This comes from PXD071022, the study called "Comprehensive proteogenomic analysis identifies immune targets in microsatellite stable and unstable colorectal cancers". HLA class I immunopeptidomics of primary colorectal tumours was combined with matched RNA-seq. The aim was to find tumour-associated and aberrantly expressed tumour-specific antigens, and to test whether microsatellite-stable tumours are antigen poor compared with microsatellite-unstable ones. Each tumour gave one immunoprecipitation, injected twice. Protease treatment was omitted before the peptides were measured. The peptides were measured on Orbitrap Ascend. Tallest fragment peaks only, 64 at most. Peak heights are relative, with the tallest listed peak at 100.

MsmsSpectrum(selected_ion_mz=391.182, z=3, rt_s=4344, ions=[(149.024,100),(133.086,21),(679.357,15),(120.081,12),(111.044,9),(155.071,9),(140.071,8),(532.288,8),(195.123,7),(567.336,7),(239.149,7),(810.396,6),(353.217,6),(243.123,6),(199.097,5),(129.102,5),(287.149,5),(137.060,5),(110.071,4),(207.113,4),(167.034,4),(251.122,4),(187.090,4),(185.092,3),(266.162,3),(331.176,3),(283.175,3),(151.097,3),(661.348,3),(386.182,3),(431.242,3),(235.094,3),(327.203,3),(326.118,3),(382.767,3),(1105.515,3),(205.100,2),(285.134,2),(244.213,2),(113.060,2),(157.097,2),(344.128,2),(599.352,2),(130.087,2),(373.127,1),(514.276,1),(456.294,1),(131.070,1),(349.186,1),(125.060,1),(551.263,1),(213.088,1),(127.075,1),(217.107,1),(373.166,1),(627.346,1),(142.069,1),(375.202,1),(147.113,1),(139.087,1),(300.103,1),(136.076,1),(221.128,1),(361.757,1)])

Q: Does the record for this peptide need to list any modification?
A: Modifications to report: none.

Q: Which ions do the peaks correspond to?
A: 147.113 [y1]; 431.242 [y3]; 532.288 [y4]; 679.357 [y5]; 810.396 [y6]; 129.102 [y1-H2O]; 130.087 [y1-NH3]; 266.162 [y2-H2O]; 514.276 [y4-H2O]; 661.348 [y5-H2O]; 331.176 [y5-H2O^2]; 213.088 [b2-H2O]; 344.128 [b3-H2O]; 110.071 [imm(H)]; 120.081 [imm(F)]

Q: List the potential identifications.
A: ETMMFTFHK
Probability correct: 99%

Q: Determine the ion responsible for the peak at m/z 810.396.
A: At m/z 810.396: y6, corresponding to the last 6 residues (MFTFHK), charge 1+.

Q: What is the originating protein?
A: Protein S100-A10 (S100A10, P60903), residues 10 to 18.

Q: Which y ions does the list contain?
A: y1, y3, y4, y5 and y6.